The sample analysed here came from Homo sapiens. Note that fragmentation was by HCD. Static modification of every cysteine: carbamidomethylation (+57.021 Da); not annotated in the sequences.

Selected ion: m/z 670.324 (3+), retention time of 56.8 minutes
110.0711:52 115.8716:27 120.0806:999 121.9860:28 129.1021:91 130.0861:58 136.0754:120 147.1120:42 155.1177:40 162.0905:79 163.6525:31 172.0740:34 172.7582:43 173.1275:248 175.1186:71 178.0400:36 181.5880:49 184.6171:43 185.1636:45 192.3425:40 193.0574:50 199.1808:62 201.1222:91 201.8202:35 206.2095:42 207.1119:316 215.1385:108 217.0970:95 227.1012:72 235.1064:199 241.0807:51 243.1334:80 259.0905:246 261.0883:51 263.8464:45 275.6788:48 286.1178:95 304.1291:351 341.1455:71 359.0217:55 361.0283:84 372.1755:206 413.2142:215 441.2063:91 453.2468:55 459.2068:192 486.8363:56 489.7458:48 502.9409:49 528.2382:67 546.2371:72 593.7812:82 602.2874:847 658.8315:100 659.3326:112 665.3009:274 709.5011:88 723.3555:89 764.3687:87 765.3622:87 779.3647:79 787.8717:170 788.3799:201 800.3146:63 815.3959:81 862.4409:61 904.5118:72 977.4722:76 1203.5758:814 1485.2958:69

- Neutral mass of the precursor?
  Neutral mass = 3 × (m/z − 1.00728) = 2007.950 Da.

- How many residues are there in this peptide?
  17 amino acid residues.

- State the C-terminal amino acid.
  Lysine, written K.

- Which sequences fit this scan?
  FSSIEEIPENVVHDHEK
Confidence: 0.99

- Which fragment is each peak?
    110.0711 imm. H
  120.0806 imm. F
  129.1021 y1-H2O
  130.0861 y1-NH3
  147.1120 y1
  173.1275 int SI-CO
  201.1222 int SI
  207.1119 y3²⁺
  215.1385 int IE-CO
  217.0970 b2-H2O
  227.1012 int PE
  235.1064 b2
  241.0807 int EE-H2O
  243.1334 int IE
  259.0905 int EE
  304.1291 b3-H2O
  341.1455 int PEN
  372.1755 int IEE
  413.2142 y3
  459.2068 int SIEE
  528.2382 y4
  593.7812 y10-NH3²⁺
  602.2874 y10²⁺
  658.8315 y11²⁺
  659.3326 y11²⁺ M+1
  665.3009 y5
  723.3555 y12²⁺
  764.3687 y6
  779.3647 y13-NH3²⁺
  787.8717 y13²⁺
  788.3799 b7-H2O
  977.4722 y8
  1203.5758 y10

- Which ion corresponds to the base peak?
  Peak at m/z 120.0806, assigned imm. F: the immonium ion of phenylalanine.

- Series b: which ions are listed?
  b2.

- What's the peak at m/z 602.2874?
  m/z: 602.2874 | Ion: y10²⁺ | Description: the last 10 residues (PENVVHDHEK), charge 2+

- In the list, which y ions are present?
  y1, y3, y4, y5, y6, y8, y10, y11, y12 and y13.